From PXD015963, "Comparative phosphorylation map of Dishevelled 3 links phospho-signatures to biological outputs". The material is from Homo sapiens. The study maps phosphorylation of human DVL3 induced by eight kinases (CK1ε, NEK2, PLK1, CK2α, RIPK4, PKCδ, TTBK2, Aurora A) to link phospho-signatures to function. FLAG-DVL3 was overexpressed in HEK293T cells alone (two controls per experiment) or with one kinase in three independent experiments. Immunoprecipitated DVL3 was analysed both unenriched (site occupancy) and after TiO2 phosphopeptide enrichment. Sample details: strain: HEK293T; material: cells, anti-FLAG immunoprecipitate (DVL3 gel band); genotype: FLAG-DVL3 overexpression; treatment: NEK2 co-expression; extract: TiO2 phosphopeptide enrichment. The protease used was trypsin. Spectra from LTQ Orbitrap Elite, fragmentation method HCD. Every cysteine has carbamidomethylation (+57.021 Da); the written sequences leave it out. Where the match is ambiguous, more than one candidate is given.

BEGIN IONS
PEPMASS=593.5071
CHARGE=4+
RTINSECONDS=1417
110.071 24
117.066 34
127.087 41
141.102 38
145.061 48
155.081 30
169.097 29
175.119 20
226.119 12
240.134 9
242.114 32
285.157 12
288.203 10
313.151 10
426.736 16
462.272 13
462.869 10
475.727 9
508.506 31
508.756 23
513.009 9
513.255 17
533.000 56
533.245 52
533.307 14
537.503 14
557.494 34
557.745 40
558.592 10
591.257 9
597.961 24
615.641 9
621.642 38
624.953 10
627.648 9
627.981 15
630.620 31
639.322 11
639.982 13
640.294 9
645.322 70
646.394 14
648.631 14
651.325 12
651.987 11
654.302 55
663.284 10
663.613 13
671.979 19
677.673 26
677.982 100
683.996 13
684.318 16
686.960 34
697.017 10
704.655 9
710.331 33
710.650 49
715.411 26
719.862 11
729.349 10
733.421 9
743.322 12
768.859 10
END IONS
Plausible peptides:
1. SGPAASEHS(+79.97)HRSHHS(+79.97)LASSLR (prob. 0.45)
2. SGPAASEHSHRS(+79.97)HHS(+79.97)LASSLR (prob. 0.30)
3. SGPAAS(+79.97)EHSHRSHHS(+79.97)LASSLR (prob. 0.15)
The peaks do not settle the modification site.
Species: Homo sapiens
Precursor neutral mass: 2369.999 Da
Peaks accounted for under the best match: Imm-H 110.07, a2 117.07, b2 145.06, y1 175.12, int GPA 226.12, int PAA 240.13, b3 242.11, a4 285.16, y2 288.20, b4 313.15, y8-H3PO4++ 426.74, y4 462.27, y8++ 475.73, y5 533.31, y19++++ 557.49, y19++++ isotope 557.75, y14+++ 591.26, y6 646.39, y16+++ 663.28, y16+++ isotope 663.61, y17+++ 686.96, y7-H3PO4 715.41, y13-H3PO4++ 768.86